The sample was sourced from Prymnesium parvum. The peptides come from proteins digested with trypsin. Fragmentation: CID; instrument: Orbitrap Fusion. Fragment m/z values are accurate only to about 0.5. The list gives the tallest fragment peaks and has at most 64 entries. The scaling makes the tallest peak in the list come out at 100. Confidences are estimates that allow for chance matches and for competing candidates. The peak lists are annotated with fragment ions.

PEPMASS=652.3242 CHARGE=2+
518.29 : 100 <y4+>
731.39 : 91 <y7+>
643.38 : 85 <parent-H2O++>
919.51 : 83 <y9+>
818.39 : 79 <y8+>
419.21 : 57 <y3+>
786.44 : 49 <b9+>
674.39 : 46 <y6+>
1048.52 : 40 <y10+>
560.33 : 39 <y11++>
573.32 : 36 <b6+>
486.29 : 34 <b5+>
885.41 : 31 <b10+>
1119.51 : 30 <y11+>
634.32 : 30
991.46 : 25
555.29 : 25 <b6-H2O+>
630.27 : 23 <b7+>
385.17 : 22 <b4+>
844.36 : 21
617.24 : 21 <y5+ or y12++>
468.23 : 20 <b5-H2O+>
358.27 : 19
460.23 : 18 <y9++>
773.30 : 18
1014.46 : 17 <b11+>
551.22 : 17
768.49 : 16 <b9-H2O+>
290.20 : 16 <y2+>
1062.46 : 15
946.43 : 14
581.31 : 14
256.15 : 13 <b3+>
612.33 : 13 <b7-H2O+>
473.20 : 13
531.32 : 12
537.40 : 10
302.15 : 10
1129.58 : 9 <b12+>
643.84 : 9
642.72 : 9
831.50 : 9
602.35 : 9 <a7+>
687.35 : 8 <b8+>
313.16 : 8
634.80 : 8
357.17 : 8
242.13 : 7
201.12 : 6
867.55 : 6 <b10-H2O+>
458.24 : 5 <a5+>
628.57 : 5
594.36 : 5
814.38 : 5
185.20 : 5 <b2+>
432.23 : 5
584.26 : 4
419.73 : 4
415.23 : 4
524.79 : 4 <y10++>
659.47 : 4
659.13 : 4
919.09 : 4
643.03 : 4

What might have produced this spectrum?
ALAETSGGVVEDR
Estimated probability: 0.99
Close rivals: n/a